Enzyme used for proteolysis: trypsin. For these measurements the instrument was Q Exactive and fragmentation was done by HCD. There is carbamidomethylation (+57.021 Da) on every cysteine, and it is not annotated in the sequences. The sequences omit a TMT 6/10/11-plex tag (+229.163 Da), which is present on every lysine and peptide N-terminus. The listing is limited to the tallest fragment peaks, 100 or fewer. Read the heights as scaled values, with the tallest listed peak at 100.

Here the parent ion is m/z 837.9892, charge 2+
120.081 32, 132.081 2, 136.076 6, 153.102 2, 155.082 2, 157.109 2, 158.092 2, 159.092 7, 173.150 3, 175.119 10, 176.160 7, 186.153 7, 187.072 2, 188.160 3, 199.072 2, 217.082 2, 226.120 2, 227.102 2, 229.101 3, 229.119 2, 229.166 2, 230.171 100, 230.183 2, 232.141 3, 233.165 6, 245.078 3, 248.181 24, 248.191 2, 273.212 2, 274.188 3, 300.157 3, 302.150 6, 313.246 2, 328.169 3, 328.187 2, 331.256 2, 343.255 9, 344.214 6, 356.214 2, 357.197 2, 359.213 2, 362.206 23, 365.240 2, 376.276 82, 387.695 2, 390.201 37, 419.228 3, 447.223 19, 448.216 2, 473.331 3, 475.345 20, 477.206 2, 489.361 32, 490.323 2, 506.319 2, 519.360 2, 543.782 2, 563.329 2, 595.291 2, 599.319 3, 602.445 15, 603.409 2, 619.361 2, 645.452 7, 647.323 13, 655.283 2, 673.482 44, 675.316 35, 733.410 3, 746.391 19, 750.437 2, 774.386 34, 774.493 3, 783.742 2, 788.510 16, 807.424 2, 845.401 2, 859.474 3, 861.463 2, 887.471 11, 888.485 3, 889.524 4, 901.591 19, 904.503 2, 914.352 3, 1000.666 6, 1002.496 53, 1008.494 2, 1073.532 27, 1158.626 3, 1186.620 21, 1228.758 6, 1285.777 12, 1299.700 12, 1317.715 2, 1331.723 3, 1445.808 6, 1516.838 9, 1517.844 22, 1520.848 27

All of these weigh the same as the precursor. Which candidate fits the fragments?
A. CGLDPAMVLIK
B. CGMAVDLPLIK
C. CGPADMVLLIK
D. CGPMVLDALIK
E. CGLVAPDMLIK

It is D, CGPMVLDALIK. For the b and y ions, the match counts are 10 for A, 10 for B, 11 for C, 18 for D and 10 for E.

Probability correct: 99%
Peaks accounted for:
* 155.082 = internal GP
* 187.072 = internal DA
* 229.101 = internal PM
* 229.119 = internal LD
* 230.171 = tag ion
* 300.157 = internal LDA
* 328.169 = internal PMV
* 328.187 = internal VLD
* 362.206 = a1
* 376.276 = y1
* 390.201 = b1
* 419.228 = a2
* 447.223 = b2
* 489.361 = y2
* 602.445 = y3
* 647.323 = a4
* 673.482 = y4
* 675.316 = b4
* 746.391 = a5
* 774.386 = b5
* 788.510 = y5
* 859.474 = a6
* 887.471 = b6
* 901.591 = y6
* 1000.666 = y7
* 1002.496 = b7
* 1073.532 = b8
* 1158.626 = a9
* 1186.620 = b9
* 1228.758 = y9
* 1285.777 = y10
* 1299.700 = b10